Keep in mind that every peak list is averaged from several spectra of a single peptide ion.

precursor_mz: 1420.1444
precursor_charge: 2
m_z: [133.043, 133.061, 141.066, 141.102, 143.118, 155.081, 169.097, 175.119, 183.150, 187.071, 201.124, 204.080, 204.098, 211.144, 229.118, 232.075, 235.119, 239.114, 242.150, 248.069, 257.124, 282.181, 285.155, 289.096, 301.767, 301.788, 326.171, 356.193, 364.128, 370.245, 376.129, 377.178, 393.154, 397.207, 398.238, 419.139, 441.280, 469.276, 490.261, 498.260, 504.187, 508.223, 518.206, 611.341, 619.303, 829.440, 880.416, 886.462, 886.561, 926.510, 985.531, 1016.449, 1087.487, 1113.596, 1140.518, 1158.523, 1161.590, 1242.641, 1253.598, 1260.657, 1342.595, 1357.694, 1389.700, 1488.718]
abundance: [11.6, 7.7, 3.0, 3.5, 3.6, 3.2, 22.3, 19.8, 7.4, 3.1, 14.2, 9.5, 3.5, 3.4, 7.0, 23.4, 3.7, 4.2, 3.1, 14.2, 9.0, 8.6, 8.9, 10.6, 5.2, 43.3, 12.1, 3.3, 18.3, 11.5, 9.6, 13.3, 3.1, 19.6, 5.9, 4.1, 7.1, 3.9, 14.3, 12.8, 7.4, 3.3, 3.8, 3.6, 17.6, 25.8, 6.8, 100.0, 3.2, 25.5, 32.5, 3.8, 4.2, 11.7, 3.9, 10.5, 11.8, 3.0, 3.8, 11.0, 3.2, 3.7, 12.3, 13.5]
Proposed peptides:
#1 GGLGLAEDTSDAAIS(ph)C(cam)QQVGPIELSDR (0.98)
Calculated mass: 2838.2743 Da
Bonds covered: 14 of 26
Residues whose order the peaks leave open: G1-G4, E7-D11, I14-Q17, P21-I22, S25-D26
Ion assignments: imm(C(cam)) = 133.04, y1 = 175.12, int(GLA) = 242.15, b4 = 285.16, int(QQV) = 356.19, a5 = 370.25, y3 = 377.18, int(GPIE) = 397.21, b5 = 398.24, int(DTSD) = 419.14, a6 = 441.28, b6 = 469.28, y4 = 490.26, y5 = 619.30, y7 = 829.44, y8 = 886.46, y9 = 985.53, b11 = 1016.45, b12 = 1087.49, y10 = 1113.60, b13-H2O = 1140.52, b13 = 1158.52, b14-H2O = 1253.60

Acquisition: This sample is of Escherichia coli origin. Tandem mass spectra were obtained by HCD.